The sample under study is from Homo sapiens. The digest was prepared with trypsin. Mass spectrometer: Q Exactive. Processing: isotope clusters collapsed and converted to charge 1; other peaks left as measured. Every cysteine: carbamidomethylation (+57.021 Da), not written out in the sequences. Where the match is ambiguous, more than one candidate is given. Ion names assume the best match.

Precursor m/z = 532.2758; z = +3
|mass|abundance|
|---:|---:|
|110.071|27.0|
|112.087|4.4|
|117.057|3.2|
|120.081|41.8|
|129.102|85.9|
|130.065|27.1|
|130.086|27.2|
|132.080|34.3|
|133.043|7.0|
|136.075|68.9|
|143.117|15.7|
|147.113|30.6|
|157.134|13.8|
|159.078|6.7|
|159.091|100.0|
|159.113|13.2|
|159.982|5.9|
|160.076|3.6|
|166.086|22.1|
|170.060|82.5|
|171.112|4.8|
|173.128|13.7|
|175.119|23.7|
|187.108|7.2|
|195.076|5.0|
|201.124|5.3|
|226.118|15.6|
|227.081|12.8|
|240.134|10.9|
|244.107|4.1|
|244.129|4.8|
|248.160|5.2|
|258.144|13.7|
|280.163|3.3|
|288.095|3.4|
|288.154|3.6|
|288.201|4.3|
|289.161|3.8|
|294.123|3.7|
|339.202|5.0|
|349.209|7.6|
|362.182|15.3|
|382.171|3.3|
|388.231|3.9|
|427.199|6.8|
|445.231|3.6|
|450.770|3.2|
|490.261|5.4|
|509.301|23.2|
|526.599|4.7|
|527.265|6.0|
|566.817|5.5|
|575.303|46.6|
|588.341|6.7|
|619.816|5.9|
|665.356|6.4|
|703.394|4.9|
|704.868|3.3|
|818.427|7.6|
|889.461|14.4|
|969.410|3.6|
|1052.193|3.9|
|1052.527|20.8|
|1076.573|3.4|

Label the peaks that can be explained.
y1-H2O = 129.10, y1-NH3 = 130.09, imm. Y = 136.08, y1 = 147.11, imm. W = 159.09, int. GLS-H2O = 240.13, b2 = 244.11, y2 = 248.16, int. GLS = 258.14, y5^2 = 288.15, y3 = 349.21, y8^2 = 445.23, p-NH3^3 = 526.60, y5 = 575.30, y11^2 = 619.82, y6 = 703.39, y13^2 = 704.87, y7 = 818.43, y8 = 889.46, y9 = 1052.53

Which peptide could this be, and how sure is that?
  WGLSVYADKPETTK (0.99)